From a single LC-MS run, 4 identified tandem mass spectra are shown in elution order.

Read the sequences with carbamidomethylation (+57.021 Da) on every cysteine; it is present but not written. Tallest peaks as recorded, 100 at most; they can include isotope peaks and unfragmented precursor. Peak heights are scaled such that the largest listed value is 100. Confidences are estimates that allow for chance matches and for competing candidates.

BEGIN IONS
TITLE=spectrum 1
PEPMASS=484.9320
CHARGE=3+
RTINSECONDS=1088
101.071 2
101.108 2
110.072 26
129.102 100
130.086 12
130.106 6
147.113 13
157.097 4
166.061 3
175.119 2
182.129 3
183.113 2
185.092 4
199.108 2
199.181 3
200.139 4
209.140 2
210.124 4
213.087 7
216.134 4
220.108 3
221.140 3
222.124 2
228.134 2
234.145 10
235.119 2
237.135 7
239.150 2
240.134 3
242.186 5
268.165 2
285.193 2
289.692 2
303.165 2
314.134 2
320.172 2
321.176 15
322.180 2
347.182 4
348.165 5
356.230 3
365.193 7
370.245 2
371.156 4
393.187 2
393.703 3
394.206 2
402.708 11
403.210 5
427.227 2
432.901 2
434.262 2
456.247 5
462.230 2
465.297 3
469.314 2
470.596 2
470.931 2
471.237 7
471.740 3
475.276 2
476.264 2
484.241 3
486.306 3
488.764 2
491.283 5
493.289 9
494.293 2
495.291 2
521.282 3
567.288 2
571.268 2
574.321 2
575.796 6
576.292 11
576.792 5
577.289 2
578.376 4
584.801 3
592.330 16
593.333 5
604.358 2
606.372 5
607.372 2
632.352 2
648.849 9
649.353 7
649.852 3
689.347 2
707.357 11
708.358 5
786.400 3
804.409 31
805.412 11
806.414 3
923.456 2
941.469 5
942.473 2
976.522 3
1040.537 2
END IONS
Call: [+43.0058]-LKQVHPDTGISSK
ID confidence: almost certain
Other candidates: none close
Annotated peaks:
101.071	immonium Q
101.108	immonium K
110.072	immonium H
129.102	a1+
130.086	y1-NH3+
130.106	a1+ isotope
147.113	y1+
157.097	b1+
185.092	internal-PD-CO
200.139	internal-QV-CO
209.140	internal-VH-CO
213.087	internal-PD
216.134	y2-H2O+
228.134	internal-QV
234.145	y2+
235.119	internal-HP
237.135	internal-VH
268.165	b2-NH3+
285.193	b2+
303.165	y3-H2O+
314.134	internal-PDT
321.176	y3+
322.180	y3+ isotope
356.230	internal-KQV
365.193	internal-QVH
371.156	internal-PDTG
393.703	y8-H2O++
394.206	y8-H2O++ isotope
402.708	y8++
403.210	y8++ isotope
432.901	y12+++
434.262	y4+
462.230	y9-H2O++
471.237	y9++
471.740	y9++ isotope
484.241	internal-PDTGI
491.283	y5+
493.289	internal-KQVH
494.293	internal-KQVH isotope
571.268	internal-PDTGIS
574.321	y6-H2O+
575.796	y11-H2O++
576.292	y11-NH3++
576.792	y11-NH3++ isotope
577.289	y11-NH3++ 2nd isotope
584.801	y11++
592.330	y6+
593.333	y6+ isotope
632.352	b5-NH3+
648.849	y12++
649.353	y12++ isotope
649.852	y12++ 2nd isotope
689.347	y7-H2O+
707.357	y7+
708.358	y7+ isotope
786.400	y8-H2O+
804.409	y8+
805.412	y8+ isotope
806.414	y8+ 2nd isotope
923.456	y9-H2O+
941.469	y9+
942.473	y9+ isotope
1040.537	y10+

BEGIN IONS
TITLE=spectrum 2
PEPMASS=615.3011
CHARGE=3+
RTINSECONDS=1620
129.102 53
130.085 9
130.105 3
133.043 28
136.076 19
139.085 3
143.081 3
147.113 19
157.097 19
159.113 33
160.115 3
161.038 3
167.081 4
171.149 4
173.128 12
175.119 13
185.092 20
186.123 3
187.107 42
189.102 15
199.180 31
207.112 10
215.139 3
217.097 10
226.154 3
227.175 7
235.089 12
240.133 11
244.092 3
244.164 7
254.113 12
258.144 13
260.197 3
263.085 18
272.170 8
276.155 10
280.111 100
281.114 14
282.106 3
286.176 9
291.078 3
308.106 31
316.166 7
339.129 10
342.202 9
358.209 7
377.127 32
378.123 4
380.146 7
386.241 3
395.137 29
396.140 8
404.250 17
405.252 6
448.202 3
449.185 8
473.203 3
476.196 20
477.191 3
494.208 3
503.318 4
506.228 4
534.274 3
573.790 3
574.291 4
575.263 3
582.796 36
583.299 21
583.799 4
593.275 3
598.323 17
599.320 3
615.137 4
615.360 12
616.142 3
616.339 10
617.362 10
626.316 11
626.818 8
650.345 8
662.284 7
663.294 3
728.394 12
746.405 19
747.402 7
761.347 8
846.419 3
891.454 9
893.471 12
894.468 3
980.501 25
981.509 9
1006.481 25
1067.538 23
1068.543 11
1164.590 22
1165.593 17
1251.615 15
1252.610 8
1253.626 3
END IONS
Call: CFSVVSPSSFENVKEK
ID confidence: almost certain
Other candidates: none close
Annotated peaks:
129.102	y1-H2O+
130.085	y1-NH3+
130.105	y1-H2O+ isotope
133.043	a1+
147.113	y1+
157.097	internal-SP-CO
159.113	internal-SV-CO
160.115	internal-SV-CO isotope
167.081	internal-SP-H2O
185.092	internal-SP
187.107	internal-SV
244.092	internal-EN
258.144	y2-H2O+
276.155	y2+
280.111	a2+
281.114	a2+ isotope
286.176	internal-SVV
308.106	b2+
377.127	b3-H2O+
386.241	y3-H2O+
395.137	b3+
396.140	b3+ isotope
404.250	y3+
405.252	y3+ isotope
476.196	b4-H2O+
494.208	b4+
503.318	y4+
534.274	y9++
573.790	y10-H2O++
574.291	y10-NH3++
575.263	b5-H2O+
582.796	y10++
583.299	y10++ isotope
583.799	y10++ 2nd isotope
593.275	b5+
617.362	y5+
626.316	y11++
626.818	y11++ isotope
728.394	y6-H2O+
746.405	y6+
747.402	y6+ isotope
893.471	y7+
894.468	y7+ isotope
980.501	y8+
981.509	y8+ isotope
1067.538	y9+
1068.543	y9+ isotope
1164.590	y10+
1165.593	y10+ isotope
1251.615	y11+
1252.610	y11+ isotope

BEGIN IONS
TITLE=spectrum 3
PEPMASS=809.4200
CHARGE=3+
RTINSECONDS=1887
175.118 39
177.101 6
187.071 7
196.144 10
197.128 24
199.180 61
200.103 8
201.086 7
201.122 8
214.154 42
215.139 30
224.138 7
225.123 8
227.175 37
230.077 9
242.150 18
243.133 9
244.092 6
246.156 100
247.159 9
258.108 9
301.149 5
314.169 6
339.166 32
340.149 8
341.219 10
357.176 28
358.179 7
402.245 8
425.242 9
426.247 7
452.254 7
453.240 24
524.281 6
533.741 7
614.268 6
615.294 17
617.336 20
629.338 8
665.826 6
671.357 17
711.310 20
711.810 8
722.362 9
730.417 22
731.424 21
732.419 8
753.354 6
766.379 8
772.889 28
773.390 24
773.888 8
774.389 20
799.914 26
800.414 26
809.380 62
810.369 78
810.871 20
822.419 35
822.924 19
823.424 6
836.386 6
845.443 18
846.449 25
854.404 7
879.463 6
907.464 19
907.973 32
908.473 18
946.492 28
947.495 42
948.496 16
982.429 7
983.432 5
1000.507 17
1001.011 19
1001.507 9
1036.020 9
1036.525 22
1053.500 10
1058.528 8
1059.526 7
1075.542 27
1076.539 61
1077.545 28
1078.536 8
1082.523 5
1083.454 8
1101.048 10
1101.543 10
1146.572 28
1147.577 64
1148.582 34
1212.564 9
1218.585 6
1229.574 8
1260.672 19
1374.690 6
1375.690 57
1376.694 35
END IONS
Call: LLEAGEGLVTITPTTGSDGRPDAR
ID confidence: almost certain
Other candidates: none close
Annotated peaks:
175.118	y1+
199.180	a2+
227.175	b2+
244.092	internal-GEG
246.156	y2+
247.159	y2+ isotope
258.108	internal-EAG
314.169	internal-LEA
357.176	internal-GEGL
358.179	internal-GEGL isotope
615.294	y12++
665.826	y13++
671.357	y6+
722.362	y14++
772.889	y15++
773.390	y15++ isotope
773.888	y15++ 2nd isotope
822.419	y16++
822.924	y16++ isotope
823.424	y16++ 2nd isotope
907.464	y18++
907.973	y18++ isotope
908.473	y18++ 2nd isotope
1000.507	y20++
1001.011	y20++ isotope
1001.507	y20++ 2nd isotope
1036.020	y21++
1036.525	y21++ isotope
1082.523	b22-NH3++
1212.564	y12-NH3+
1229.574	y12+

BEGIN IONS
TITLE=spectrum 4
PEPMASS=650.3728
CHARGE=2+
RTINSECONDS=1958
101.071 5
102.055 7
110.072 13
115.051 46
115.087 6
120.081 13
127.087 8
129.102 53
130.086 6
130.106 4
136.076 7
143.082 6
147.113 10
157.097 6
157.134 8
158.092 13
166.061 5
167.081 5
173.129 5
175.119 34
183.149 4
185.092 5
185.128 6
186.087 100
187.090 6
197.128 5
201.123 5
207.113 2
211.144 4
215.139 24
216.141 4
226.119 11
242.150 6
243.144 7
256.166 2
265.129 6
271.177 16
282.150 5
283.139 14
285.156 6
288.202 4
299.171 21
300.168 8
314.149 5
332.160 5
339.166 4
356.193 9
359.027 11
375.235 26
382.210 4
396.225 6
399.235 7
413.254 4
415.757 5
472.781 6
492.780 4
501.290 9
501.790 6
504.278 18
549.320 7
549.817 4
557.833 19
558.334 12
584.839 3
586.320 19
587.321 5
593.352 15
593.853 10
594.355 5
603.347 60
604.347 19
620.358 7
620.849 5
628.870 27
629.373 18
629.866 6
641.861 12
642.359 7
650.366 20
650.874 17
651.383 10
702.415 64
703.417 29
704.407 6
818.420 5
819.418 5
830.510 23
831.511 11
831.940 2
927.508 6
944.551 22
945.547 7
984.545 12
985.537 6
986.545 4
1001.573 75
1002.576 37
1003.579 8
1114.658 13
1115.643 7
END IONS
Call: [+43.0058]-AALGNKVVESLR
ID confidence: almost certain
Other candidates: none close
Annotated peaks:
102.055	immonium E
115.051	b1+
157.134	internal-AL-CO
158.092	a2+
173.129	internal-SL-CO
175.119	y1+
185.128	internal-AL
186.087	b2+
187.090	b2+ isotope
201.123	internal-SL
242.150	internal-ALG
243.144	internal-NK
271.177	a3+
285.156	internal-LGN
288.202	y2+
299.171	b3+
300.168	internal-GNK
356.193	b4+
375.235	y3+
399.235	internal-GNKV
413.254	internal-LGNK
415.757	y7++
472.781	y8++
492.780	y9-NH3++
501.290	y9++
501.790	y9++ isotope
504.278	y4+
549.320	y10-NH3++
549.817	y10-NH3++ isotope
557.833	y10++
558.334	y10++ isotope
584.839	y11-NH3++
586.320	y5-NH3+
587.321	y5-NH3+ isotope
593.352	y11++
593.853	y11++ isotope
594.355	y11++ 2nd isotope
603.347	y5+
604.347	y5+ isotope
641.861	precursor-NH3++
642.359	precursor-NH3++ isotope
702.415	y6+
703.417	y6+ isotope
830.510	y7+
831.511	y7+ isotope
944.551	y8+
945.547	y8+ isotope
984.545	y9-NH3+
1001.573	y9+
1002.576	y9+ isotope
1003.579	y9+ 2nd isotope
1114.658	y10+

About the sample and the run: Species sampled: Homo sapiens. Fragmented using HCD.